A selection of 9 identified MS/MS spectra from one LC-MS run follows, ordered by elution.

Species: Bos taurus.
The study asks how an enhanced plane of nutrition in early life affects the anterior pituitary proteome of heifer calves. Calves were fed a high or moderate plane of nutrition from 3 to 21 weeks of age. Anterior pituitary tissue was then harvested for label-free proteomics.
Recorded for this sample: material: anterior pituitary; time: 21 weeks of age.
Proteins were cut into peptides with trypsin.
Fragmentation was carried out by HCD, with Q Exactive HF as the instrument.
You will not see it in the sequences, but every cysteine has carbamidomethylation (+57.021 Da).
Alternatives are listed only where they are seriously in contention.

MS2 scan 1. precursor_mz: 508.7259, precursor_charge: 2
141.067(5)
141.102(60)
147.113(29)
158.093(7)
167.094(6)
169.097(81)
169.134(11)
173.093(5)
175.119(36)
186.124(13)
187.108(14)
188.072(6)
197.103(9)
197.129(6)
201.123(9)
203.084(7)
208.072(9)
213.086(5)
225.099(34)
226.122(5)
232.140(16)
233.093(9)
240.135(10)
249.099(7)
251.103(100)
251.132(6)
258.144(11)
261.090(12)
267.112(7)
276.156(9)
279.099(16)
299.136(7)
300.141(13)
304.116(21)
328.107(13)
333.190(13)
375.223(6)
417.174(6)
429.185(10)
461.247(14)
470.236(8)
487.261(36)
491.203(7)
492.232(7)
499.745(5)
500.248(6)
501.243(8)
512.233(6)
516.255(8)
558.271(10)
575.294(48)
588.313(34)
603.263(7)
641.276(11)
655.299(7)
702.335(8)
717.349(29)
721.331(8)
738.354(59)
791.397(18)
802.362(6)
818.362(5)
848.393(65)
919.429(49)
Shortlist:
- DYYNQTGR - 99%
Calculated monoisotopic mass: 1015.4359 Da | Bonds covered: 6 of 7 | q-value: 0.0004 | Protein's organism: Bos taurus | Neutral mass: 1015.437 Da
Peak assignments: {"y1-NH3": 158.09, "y1": 175.12, "y2": 232.14, "a2": 251.10, "b2-H2O": 261.09, "b2": 279.10, "y3": 333.19, "y4": 461.25, "y5": 575.29, "y6-NH3": 721.33, "y6": 738.35}

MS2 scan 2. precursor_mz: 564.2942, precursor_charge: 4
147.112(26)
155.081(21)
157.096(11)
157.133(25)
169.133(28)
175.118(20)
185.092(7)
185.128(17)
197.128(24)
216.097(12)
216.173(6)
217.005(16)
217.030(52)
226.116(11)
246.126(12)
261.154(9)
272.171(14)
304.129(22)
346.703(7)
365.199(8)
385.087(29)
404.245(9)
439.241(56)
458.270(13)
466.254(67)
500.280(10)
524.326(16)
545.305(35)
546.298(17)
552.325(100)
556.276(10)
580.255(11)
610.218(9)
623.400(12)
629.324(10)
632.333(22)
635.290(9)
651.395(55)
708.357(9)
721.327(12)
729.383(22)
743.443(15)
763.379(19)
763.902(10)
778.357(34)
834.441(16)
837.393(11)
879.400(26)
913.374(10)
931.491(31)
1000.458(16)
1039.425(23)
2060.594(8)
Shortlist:
- RLTEENQGLRAEQPSSSVPR - 90%
Calculated monoisotopic mass: 2253.1462 Da | Bonds covered: 8 of 19 | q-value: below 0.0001 | Protein's organism: Bos taurus | Neutral mass: 2253.148 Da
Peak assignments: {"y1": 175.12, "y2": 272.17, "y7++": 365.20, "y4": 458.27, "b4": 500.28, "y5": 545.31, "b5": 629.32, "y6": 632.33, "y7": 729.38, "b13++": 763.38}
Probably co-isolated: RGPQLVCTGSDDGTVK (3+, m/z 563.95): y1 147.11, y4 404.25, b4 439.24, b5 552.33, b6 651.40, y8 778.36, y9 879.40, y10 1039.43

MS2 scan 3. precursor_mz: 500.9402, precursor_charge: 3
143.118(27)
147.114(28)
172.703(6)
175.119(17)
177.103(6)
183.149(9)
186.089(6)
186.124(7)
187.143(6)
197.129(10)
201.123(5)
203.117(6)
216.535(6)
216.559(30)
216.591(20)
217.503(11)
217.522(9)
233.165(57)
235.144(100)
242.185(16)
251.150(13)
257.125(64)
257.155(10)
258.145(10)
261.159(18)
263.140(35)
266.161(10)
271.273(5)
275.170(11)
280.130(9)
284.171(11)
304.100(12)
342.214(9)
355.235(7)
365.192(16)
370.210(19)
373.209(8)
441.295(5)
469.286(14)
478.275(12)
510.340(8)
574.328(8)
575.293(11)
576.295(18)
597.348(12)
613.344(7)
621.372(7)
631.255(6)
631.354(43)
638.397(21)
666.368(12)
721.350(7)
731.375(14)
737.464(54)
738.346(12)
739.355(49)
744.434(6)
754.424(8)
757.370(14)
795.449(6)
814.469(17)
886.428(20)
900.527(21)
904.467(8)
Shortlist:
- RVGGVQCLGGTGALR - 90%
Calculated monoisotopic mass: 1499.7991 Da | Bonds covered: 6 of 14 | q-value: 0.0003 | Protein's organism: Bos taurus | Neutral mass: 1499.799 Da
Peak assignments: {"y1": 175.12, "b4-NH3++": 177.10, "b5++": 235.14, "y3-NH3": 342.21, "b5": 469.29, "y6": 574.33, "b6": 597.35, "y7-H2O": 613.34, "y7": 631.35, "b7-H2O": 739.36, "y8": 744.43, "b7": 757.37, "y9": 904.47}

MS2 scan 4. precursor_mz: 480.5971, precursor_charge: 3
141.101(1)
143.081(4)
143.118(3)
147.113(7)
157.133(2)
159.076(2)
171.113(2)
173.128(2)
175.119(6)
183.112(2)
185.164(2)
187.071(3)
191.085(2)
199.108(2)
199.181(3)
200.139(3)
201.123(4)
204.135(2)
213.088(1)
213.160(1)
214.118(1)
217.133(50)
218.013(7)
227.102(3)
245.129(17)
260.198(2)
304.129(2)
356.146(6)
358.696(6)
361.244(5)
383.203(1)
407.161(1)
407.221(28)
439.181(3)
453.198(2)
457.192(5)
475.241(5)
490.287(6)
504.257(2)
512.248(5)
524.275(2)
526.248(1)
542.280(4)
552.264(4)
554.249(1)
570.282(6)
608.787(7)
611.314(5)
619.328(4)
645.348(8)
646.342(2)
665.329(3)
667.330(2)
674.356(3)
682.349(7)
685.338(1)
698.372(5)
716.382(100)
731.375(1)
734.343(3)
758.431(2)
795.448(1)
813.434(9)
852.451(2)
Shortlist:
- RPEEVALGLYHR - 90%
Calculated monoisotopic mass: 1438.7681 Da | Bonds covered: 8 of 11 | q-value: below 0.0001 | Protein's organism: Bos taurus | Neutral mass: 1438.769 Da
Peak assignments: {"y1": 175.12, "b3": 383.20, "y3": 475.24, "b4": 512.25, "b5": 611.31, "y5": 645.35, "b6-NH3": 665.33, "b6": 682.35, "y6": 758.43, "b8": 852.45}
Probably co-isolated: FPPEETLK (2+, m/z 480.76): y1 147.11, b2 245.13, y2 260.20, y3 361.24, y4 490.29, y5 619.33, y6 716.38, y7 813.43

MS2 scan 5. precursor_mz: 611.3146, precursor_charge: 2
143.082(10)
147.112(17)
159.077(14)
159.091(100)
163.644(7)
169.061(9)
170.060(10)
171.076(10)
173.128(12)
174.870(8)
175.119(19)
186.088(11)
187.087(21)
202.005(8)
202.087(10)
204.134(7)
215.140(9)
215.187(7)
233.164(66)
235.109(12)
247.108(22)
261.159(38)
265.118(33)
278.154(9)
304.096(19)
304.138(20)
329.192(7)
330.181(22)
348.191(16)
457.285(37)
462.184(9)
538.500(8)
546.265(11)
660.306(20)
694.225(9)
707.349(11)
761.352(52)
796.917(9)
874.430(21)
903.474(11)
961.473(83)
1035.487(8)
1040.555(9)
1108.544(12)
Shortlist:
- IFSITNGGQER - 99%
Calculated monoisotopic mass: 1220.6149 Da | Bonds covered: 7 of 10 | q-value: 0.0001 | Protein's organism: Bos taurus | Neutral mass: 1220.615 Da
Peak assignments: {"y1": 175.12, "internal-GQ": 186.09, "internal-IT": 215.14, "a2": 233.16, "internal-FS": 235.11, "b2": 261.16, "y5-NH3++": 265.12, "b3-H2O": 330.18, "b3": 348.19, "y5": 546.27, "y6": 660.31, "y7": 761.35, "y8": 874.43, "y9": 961.47, "y10": 1108.54}

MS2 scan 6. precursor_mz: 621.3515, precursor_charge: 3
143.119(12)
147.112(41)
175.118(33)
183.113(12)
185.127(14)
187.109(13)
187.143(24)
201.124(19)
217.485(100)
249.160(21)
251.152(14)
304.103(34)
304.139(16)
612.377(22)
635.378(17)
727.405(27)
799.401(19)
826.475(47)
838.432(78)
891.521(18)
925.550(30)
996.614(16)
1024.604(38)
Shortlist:
- RILGTADVVVPGHGAPFR - 90%
Calculated monoisotopic mass: 1861.0323 Da | Bonds covered: 6 of 17 | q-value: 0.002 | Protein's organism: Bos taurus | Neutral mass: 1861.033 Da
Peak assignments: {"y1": 175.12, "b6": 612.38, "b7": 727.41, "b8": 826.48, "y8": 838.43, "b9": 925.55, "a10": 996.61, "b10": 1024.60}

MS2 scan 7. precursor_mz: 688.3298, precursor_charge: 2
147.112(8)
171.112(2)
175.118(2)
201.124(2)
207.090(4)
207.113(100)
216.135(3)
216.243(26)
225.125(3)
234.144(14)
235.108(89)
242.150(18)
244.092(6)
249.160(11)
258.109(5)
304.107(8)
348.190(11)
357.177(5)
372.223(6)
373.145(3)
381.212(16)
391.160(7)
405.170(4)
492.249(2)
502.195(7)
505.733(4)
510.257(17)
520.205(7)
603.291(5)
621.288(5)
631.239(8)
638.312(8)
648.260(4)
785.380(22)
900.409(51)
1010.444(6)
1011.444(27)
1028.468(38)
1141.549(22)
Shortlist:
- AYIQDFQEFSK - 99%
Calculated monoisotopic mass: 1374.6456 Da | Bonds covered: 9 of 10 | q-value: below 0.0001 | Protein's organism: Bos taurus | Neutral mass: 1374.645 Da
Peak assignments: {"y1": 147.11, "a2": 207.11, "y2-H2O": 216.14, "y2": 234.14, "b2": 235.11, "internal-IQ": 242.15, "internal-QD": 244.09, "internal-QE": 258.11, "b3": 348.19, "internal-IQD": 357.18, "y3": 381.21, "internal-QDF": 391.16, "y4-H2O": 492.25, "y8-H2O++": 505.73, "y4": 510.26, "internal-DFQE": 520.21, "y5-NH3": 621.29, "y5": 638.31, "y6": 785.38, "y7": 900.41, "y8-NH3": 1011.44, "y8": 1028.47, "y9": 1141.55}

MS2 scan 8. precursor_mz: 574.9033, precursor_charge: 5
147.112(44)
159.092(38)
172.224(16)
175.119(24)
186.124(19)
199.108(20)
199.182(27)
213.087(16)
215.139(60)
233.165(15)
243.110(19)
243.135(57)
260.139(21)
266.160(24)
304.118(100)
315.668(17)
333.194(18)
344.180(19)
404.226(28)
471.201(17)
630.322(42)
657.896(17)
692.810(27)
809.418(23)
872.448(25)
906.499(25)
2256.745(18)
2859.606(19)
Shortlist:
- IETWHKPDLGTLENVHKLEPEAWK - 90%
Calculated monoisotopic mass: 2869.4763 Da | Bonds covered: 7 of 23 | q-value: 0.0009 | Protein's organism: Bos taurus | Neutral mass: 2869.480 Da
Peak assignments: {"y1": 147.11, "imm W": 159.09, "internal-PD": 213.09, "a2": 215.14, "b2": 243.14, "internal-HK": 266.16, "y5++": 315.67, "y2": 333.19, "b3": 344.18, "y3": 404.23, "y5": 630.32, "y7": 872.45}

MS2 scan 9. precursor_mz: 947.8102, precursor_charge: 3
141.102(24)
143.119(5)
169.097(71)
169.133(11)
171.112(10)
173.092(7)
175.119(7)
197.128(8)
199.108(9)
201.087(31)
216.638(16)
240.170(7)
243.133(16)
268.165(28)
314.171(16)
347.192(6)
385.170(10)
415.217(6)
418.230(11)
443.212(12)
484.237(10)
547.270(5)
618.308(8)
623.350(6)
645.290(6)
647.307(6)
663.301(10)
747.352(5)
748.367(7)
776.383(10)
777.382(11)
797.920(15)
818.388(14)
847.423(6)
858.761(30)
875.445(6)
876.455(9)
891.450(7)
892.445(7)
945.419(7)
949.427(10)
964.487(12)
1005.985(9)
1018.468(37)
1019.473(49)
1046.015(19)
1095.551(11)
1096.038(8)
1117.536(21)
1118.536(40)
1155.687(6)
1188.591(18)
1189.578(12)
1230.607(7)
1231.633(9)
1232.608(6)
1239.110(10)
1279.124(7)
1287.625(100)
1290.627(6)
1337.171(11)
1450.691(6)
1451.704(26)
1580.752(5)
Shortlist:
- APVPTGEVYFADSFDRGTLSGWILSR - 90%
Calculated monoisotopic mass: 2840.4133 Da | Bonds covered: 11 of 25 | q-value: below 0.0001 | Protein's organism: Bos taurus | Neutral mass: 2840.409 Da
Peak assignments: {"a2": 141.10, "b2": 169.10, "y1": 175.12, "a3": 240.17, "b3": 268.17, "internal-PTGE": 385.17, "internal-PTGEV": 484.24, "y11++": 623.35, "internal-PTGEVY": 647.31, "y14++": 797.92, "y23+++": 858.76, "y17++": 964.49, "y18++": 1046.02, "y19++": 1095.55, "y21++": 1188.59, "y22-NH3++": 1230.61, "y22++": 1239.11, "y23-NH3++": 1279.12, "y23++": 1287.63, "b24++": 1290.63, "y24++": 1337.17}
Probably co-isolated: AELEYGLVAEAEAEAAEK (2+, m/z 946.96): b2 201.09, b3 314.17, y3 347.19, y4 418.23, b4 443.21, y5 547.27, y6 618.31, b6 663.30, y7 747.35, b7 776.38, y8 818.39, b8 875.45, y10 1018.47, y11 1117.54